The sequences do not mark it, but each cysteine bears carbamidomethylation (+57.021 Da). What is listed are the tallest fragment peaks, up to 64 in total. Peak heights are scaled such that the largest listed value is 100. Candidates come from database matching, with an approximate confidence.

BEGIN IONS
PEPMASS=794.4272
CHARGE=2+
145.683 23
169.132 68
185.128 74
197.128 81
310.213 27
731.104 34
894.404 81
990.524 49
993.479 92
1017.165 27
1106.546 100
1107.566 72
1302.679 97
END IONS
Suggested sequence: IATPVLVDTISSDEK (0.90)
Precursor error: -0.3 ppm
Bonds covered: 5 of 14
Fragment assignments: y10 (1106.546); y12 (1302.679); y9 (993.479); internal-PV (197.128); y8 (894.404); b2 (185.128); internal-PV-CO (169.132); internal-PVL (310.213)

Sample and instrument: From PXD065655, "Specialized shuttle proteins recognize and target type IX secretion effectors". The sample was obtained from Flavobacterium johnsoniae. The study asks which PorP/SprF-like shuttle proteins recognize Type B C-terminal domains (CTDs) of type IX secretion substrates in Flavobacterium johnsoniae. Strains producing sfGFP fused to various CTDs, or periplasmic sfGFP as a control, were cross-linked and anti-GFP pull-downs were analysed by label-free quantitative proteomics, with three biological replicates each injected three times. Experimental condition: strain: CJ1827 (streptomycin-resistant derivative of ATCC 17061); material: cell lysate; medium: Casitone Yeast Extract (CYE); extract: anti-GFP co-immunoprecipitation after DSSO cross-linking. Digestion was done with trypsin. Acquired on Q Exactive Plus. Processing: isotope clusters collapsed and converted to charge 1; other peaks left as measured.